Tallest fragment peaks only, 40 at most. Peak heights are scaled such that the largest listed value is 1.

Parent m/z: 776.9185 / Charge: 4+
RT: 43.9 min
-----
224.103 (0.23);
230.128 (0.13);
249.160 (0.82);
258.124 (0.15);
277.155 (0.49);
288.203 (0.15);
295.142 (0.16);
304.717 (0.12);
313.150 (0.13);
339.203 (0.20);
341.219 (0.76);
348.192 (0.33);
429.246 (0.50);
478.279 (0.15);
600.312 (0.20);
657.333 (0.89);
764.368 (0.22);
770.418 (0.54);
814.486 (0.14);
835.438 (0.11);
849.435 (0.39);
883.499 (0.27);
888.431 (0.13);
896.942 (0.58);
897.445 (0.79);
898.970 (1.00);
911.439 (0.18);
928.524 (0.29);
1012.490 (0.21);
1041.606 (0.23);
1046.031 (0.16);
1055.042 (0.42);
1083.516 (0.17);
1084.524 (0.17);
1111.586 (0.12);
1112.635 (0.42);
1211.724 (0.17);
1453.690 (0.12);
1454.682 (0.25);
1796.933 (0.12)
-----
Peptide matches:
- FSTGFKEFDRVLGGGVVPGSAILIGGNPGAGK - highly likely, 90%
PTMs: none; Elemental formula: C141H222N38O41; Calculated monoisotopic mass: 3103.6455 Da; Precursor mass error: -0.2 ppm; Explained intensity: 38%; Backbone bonds with an ion: 8 of 31; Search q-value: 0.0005; Observed mass: 3103.645 Da; Residues whose order the peaks leave open: F1-V16, P18-A21, G26-N27, P28-K32
Fragment assignments:
-----
224.103 (0.23) n/a;
230.128 (0.13) n/a;
249.160 (0.82) n/a;
258.124 (0.15) n/a;
277.155 (0.49) n/a;
288.203 (0.15) n/a;
295.142 (0.16) n/a;
304.717 (0.12) n/a;
313.150 (0.13) int. PGSA;
339.203 (0.20) n/a;
341.219 (0.76) n/a;
348.192 (0.33) n/a;
429.246 (0.50) y(5);
478.279 (0.15) n/a;
600.312 (0.20) y(7);
657.333 (0.89) y(8);
764.368 (0.22) n/a;
770.418 (0.54) y(9);
814.486 (0.14) n/a;
835.438 (0.11) n/a;
849.435 (0.39) b(16)^2+;
883.499 (0.27) y(10);
888.431 (0.13) n/a;
896.942 (0.58) n/a;
897.445 (0.79) n/a;
898.970 (1.00) b(17)^2+;
911.439 (0.18) n/a;
928.524 (0.29) n/a;
1012.490 (0.21) n/a;
1041.606 (0.23) n/a;
1046.031 (0.16) b(21)-H2O^2+;
1055.042 (0.42) b(21)^2+;
1083.516 (0.17) n/a;
1084.524 (0.17) n/a;
1111.586 (0.12) b(22)^2+;
1112.635 (0.42) n/a;
1211.724 (0.17) n/a;
1453.690 (0.12) n/a;
1454.682 (0.25) n/a;
1796.933 (0.12) b(17)
-----
Probably co-isolated: IVQVALNGLENILR, 2+, precursor 776.46. Ions: y(2) 288.203, b(3) 341.219, y(8) 928.524, y(9) 1041.606, y(10) 1112.635

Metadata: Digestion of the proteins employed trypsin. Instrument and fragmentation method: Q Exactive, HCD.